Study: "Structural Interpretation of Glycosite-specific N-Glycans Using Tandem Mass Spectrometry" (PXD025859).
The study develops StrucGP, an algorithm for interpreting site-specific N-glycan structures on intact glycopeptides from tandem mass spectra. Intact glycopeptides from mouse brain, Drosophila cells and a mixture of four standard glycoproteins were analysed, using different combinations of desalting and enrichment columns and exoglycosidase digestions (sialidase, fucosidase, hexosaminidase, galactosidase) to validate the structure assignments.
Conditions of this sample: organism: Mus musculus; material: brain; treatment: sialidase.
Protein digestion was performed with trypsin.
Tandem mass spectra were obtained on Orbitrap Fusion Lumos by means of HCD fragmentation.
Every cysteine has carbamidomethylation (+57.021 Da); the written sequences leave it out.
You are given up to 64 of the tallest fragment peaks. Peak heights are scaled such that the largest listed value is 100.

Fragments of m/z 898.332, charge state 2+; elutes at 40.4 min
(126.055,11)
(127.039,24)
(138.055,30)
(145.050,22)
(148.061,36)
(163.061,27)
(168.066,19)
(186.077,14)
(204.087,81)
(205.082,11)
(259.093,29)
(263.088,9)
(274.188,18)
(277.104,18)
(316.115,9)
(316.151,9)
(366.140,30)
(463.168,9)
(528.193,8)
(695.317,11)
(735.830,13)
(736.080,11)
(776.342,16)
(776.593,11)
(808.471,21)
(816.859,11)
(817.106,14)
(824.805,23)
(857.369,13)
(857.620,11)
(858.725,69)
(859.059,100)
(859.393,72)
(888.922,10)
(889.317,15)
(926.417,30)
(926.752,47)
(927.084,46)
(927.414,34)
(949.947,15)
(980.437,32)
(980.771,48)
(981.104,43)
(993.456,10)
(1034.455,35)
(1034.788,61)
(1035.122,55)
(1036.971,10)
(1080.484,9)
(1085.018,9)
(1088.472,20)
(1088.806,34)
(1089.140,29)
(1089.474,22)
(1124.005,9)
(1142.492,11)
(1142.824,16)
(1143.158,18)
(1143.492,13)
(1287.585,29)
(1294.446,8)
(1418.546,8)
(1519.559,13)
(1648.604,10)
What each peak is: {"y1 +E": 148.06, "y2 +D": 263.09, "b12": 1418.55, "b14 +DD": 1648.60, "b14^2": 824.81, "b8-H2O": 926.42, "b8-H2O+i": 927.41}
Assignment: VKLDEDDEDDDEDDE [60%]
Observed mass: 1794.649 Da